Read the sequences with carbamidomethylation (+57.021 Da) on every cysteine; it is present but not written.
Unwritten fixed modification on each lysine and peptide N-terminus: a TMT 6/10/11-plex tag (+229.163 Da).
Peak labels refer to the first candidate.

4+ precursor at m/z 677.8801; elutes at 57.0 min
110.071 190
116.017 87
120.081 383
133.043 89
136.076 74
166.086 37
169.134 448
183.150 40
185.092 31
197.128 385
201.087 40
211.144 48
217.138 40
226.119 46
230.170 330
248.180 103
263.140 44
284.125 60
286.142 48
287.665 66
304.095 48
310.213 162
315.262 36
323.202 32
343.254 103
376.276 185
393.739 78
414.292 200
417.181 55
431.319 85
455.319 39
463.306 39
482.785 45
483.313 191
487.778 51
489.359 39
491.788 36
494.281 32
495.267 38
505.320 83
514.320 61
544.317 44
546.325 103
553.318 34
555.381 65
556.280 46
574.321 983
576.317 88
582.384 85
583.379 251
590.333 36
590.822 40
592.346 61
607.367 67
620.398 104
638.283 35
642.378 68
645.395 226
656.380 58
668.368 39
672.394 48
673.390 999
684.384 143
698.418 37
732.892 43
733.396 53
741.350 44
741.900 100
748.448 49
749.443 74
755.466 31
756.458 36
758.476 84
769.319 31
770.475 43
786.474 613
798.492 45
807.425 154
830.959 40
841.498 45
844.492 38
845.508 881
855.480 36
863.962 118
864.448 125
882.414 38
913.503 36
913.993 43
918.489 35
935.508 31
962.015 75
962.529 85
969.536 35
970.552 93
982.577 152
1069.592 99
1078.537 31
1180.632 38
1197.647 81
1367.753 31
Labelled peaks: {"673.390": "b4", "574.321": "b3", "845.508": "y5", "786.474": "b5", "169.134": "internal-PV-CO", "197.128": "internal-PV", "120.081": "Imm-F", "230.170": "tag ion", "583.379": "internal-PQK", "645.395": "a4", "414.292": "b2", "110.071": "Imm-H", "310.213": "internal-VLP", "807.425": "y12²⁺", "684.384": "y10²⁺", "863.962": "y13²⁺", "620.398": "y3", "343.254": "b1", "546.325": "a3", "741.900": "y11²⁺", "1069.592": "y7", "133.043": "Imm-C(cam)", "576.317": "y13³⁺", "758.476": "a5", "1197.647": "y8", "962.015": "y15²⁺", "417.181": "internal-LMDG", "733.396": "y11-NH3²⁺", "748.448": "y4", "286.142": "internal-DGI", "211.144": "internal-LP", "304.095": "internal-MDG", "556.280": "internal-PVLMD", "226.119": "internal-PQ", "263.140": "y2", "732.892": "y11-H2O²⁺", "183.150": "internal-LP-CO", "590.822": "y8-NH3²⁺", "455.319": "internal-KP", "1180.632": "y8-NH3", "166.086": "y1", "913.503": "y14²⁺", "315.262": "a1", "491.788": "y6²⁺", "590.333": "y8-H2O²⁺", "1367.753": "y10"}
Candidates:
1) IACVLPVLMDGIQSHPQKPF (99%)
Mods: only the fixed ones | Chemical formula: C118[13C]8H204N28[15N]2O31S2 | Calculated monoisotopic mass: 2707.4959 Da | Precursor error: -1.7 ppm | Organism: Homo sapiens | Neutral mass: 2707.491 Da

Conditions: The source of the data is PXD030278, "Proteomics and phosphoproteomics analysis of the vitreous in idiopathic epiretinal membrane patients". The origin of the sample is Homo sapiens. Vitreous lysed with protease and phosphatase inhibitors, acetone-precipitated, trypsin-digested, TMT-labelled, high-pH RP fractionated into 9 fractions, IMAC phosphopeptide enrichment; nanoLC-MS/MS on Orbitrap Exploris 480 with FAIMS, DDA HCD. The sample: material: vitreous humor. Peptides were produced with trypsin as the protease. Mass spectrometer Orbitrap Exploris 480, fragmentation HCD.